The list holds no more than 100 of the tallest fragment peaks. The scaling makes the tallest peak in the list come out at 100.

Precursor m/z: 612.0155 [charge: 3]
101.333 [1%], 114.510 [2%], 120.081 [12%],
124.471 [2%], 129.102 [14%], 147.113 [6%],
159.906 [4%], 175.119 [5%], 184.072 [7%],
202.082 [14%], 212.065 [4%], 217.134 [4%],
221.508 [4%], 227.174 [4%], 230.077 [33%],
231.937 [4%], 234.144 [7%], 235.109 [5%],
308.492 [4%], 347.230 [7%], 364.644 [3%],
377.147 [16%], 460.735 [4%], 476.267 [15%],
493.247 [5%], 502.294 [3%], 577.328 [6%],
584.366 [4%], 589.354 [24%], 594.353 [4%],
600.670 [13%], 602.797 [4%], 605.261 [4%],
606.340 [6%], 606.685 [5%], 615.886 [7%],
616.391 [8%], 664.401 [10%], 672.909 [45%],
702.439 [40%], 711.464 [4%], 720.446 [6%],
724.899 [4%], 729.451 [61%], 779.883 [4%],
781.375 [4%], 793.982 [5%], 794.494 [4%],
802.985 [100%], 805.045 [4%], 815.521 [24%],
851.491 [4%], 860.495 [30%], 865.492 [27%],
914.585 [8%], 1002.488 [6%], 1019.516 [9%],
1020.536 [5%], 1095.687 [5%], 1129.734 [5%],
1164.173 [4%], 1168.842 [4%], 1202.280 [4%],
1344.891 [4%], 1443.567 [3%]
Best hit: NDFLNTSKVILLELSK 99%
Modifications: none
Calculated monoisotopic mass: 1833.0248 Da
Precursor mass error: -0.1 ppm
Share of listed intensity explained: 75%
Bonds covered: 14 of 15
Neutral mass: 1833.025 Da
Residues whose order the peaks leave open: S7-K8
Labelled peaks: 147.11 -> y1, 234.14 -> y2, 347.23 -> y3, 476.27 -> y4, 589.35 -> y5, 702.44 -> y6, 815.52 -> y7, 914.59 -> y8, 1129.73 -> y10, 615.89 -> y11^2, 672.91 -> y12^2, 729.45 -> y13^2, 802.99 -> y14^2, 860.50 -> y15^2, 230.08 -> b2, 377.15 -> b3, 1019.52 -> b9, 129.10 -> y1-18, 664.40 -> y12-17^2, 720.45 -> y13-18^2, 793.98 -> y14-18^2, 851.49 -> y15-18^2, 212.07 -> b2-18, 1002.49 -> b9-17, 202.08 -> a2, 606.34 -> p-17^3, 227.17 -> int IL, 120.08 -> Imm-F, 616.39 -> y11^2 iso1

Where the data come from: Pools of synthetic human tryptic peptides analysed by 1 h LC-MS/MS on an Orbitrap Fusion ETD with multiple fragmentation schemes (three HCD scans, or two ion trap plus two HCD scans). Experimental condition: run type: standard. Which fragmentation method? HCD. Material: synthetic peptides.